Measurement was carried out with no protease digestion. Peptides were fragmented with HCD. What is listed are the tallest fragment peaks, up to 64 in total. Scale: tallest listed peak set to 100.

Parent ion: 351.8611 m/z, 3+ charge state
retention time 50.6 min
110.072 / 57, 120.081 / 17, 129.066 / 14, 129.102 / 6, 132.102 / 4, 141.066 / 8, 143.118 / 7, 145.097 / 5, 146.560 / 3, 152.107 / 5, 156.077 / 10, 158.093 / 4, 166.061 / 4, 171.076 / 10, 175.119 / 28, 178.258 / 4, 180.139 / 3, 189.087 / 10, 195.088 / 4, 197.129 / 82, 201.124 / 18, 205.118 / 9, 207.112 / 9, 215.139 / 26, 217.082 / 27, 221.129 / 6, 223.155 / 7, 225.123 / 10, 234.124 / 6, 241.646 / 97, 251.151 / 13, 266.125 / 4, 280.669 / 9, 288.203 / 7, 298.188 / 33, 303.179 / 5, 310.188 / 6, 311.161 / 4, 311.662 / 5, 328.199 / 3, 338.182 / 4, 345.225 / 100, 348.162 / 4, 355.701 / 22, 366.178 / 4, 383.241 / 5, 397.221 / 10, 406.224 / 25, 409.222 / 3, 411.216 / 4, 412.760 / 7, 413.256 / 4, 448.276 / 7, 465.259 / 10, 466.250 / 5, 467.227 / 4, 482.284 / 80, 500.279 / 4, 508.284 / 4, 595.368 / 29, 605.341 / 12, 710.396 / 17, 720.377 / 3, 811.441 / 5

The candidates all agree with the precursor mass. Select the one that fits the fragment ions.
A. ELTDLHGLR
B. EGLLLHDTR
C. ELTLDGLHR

A - ELTDLHGLR.

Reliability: 99%
Assignments:
ion	m/z
imm. H	110.072
y1-17	158.093
y1	175.119
int(TD-28)	189.087
int(HG)	195.088
a2	215.139
int(TD)	217.082
int(LH-28)	223.155
b2-18	225.123
y4^2+	241.646
int(LH)	251.151
y2	288.203
y5^2+	298.188
y3-17	328.199
y3	345.225
y6^2+	355.701
int(DLH)	366.178
y7-18^2+	397.221
y7^2+	406.224
y4-17	465.259
int(TDLH)	467.227
y4	482.284
y5	595.368
y6	710.396
y7	811.441